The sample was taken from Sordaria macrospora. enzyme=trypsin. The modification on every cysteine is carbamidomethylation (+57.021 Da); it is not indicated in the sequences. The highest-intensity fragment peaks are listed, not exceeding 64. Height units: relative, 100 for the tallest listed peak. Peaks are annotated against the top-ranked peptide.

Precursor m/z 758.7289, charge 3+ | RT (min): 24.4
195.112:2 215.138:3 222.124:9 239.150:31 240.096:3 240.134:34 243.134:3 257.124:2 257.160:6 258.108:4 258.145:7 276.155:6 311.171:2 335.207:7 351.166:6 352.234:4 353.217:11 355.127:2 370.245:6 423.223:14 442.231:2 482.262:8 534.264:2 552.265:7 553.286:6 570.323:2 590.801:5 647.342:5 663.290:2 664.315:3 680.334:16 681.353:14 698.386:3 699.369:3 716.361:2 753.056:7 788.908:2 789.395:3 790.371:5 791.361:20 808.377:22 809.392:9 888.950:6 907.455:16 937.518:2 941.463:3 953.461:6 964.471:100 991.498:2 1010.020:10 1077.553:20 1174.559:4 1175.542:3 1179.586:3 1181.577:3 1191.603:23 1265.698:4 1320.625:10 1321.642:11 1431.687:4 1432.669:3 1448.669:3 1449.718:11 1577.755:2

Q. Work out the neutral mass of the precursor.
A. First m/z − 1.00728, then × 3: 2273.165 Da.

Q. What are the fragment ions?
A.
y_2 276.155
y_3 423.223
y_4 552.265
y_5 680.334
y_6 808.377
y_7 907.455
y_8 964.471
y_9 1077.553
y_10 1191.603
y_11 1320.625
y_13^2+ 788.908
b_2 257.160
b_3 370.245
b_5 570.323
b_6 698.386
y_2-H2O 258.145
y_4-H2O 534.264
y_5-NH3 663.290
y_6-H2O 790.371
y_6-NH3 791.361
y_10-NH3 1174.559
y_12-NH3 1431.687
b_2-H2O 239.150
b_2-NH3 240.134
b_3-H2O 352.234
b_3-NH3 353.217
b_4-NH3 482.262
b_6-NH3 681.353
b_8-NH3 937.518
b_10-NH3^2+ 590.801
b_11-NH3^2+ 647.342
b_17-NH3^2+ 991.498
precursor-NH3^3+ 753.056
internal-LE-CO 215.138
internal-QE-H2O 240.096
internal-LE 243.134
internal-QQ 257.124
internal-QE 258.108
internal-LEAQ 442.231

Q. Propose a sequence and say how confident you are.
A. QKLEAQKQENLGVQQEFEK
Chance of being right: 0.99

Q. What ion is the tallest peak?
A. The peak at m/z 964.471 is assigned to y_8, which represents the last 8 residues (GVQQEFEK), charge 1+.

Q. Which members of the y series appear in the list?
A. y2, y3, y4, y5, y6, y7, y8, y9, y10, y11 and y13.